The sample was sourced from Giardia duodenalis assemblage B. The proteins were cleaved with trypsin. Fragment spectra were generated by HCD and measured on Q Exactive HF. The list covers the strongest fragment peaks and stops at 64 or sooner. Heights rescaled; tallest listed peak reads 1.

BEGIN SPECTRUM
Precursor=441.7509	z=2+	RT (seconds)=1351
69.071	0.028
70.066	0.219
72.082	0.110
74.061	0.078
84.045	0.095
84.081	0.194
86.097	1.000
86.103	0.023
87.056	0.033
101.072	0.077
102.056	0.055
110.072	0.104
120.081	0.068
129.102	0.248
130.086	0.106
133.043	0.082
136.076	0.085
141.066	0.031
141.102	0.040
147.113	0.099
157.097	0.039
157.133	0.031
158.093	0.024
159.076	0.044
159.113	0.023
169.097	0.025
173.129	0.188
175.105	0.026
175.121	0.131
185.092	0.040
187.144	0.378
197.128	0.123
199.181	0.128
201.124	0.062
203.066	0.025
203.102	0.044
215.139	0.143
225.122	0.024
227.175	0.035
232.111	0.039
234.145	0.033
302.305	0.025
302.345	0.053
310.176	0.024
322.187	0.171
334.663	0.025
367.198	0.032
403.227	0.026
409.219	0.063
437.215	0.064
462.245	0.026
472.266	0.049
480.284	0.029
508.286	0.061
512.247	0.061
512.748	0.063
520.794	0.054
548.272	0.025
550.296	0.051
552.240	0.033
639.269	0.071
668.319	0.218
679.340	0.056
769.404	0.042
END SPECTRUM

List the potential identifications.
ISTTLGYK [secure, 99%]

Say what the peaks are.
74.061 [immonium T], 84.081 [immonium K-NH3], 86.097 [immonium L/I], 129.102 [y1-H2O], 130.086 [y1-NH3], 136.076 [immonium Y], 147.113 [y1], 173.129 [a2], 201.124 [b2], 310.176 [y2], 367.198 [y3], 480.284 [y4], 769.404 [y7]

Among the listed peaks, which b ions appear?
b2.

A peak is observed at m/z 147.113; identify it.
Identity of m/z 147.113: y1 - the last residue (K), charge 1+.

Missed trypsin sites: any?
No, none.

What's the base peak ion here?
For m/z 86.097, the assignment is immonium L/I: the immonium ion of leucine or isoleucine.